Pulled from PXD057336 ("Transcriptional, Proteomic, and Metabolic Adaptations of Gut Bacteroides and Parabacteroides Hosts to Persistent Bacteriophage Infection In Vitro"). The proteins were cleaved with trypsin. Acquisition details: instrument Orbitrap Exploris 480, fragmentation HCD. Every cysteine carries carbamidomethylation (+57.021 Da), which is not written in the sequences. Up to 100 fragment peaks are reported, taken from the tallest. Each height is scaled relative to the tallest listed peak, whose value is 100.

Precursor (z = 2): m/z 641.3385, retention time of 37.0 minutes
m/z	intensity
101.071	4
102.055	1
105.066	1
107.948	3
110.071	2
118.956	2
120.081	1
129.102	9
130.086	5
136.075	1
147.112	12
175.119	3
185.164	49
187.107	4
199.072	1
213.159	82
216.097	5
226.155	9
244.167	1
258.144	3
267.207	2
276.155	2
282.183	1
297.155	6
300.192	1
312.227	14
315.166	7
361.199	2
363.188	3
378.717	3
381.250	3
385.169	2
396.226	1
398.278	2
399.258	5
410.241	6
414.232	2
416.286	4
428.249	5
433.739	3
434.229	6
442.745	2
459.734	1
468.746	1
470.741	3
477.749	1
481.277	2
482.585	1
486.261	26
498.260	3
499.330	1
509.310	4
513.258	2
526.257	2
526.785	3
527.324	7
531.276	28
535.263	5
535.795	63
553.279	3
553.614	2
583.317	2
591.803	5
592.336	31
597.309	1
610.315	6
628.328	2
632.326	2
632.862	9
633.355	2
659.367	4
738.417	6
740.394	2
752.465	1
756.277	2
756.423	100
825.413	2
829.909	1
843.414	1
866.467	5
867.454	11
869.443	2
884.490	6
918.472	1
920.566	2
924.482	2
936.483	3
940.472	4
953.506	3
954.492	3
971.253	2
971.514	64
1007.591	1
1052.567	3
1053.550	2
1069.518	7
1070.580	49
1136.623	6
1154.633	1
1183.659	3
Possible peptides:
* VLEAENKHWR	almost certain
Calculated mass: 1280.6626 Da
Mass error: -0.1 ppm
Backbone bonds with an ion: 8 of 9
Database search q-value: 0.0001
Peak labels:
E immonium 102.06
H immonium 110.07
y1 175.12
a2 185.16
b2 213.16
y2 361.20
y7^2 470.74
y3 498.26
y8-18^2 526.26
y8^2 535.26
y9^2 591.80
y5 740.39
y6 869.44
y7 940.47
y8 1069.52
Probable second peptide in the scan: VLVSQPKPASEK [z=2] - y1 147.11, y2 276.16, b3 312.23, y3 363.19, b4 399.26, y5 531.28, b7 752.47, y7 756.42, y8 884.49, y9 971.51, b10 1007.59, y10 1070.58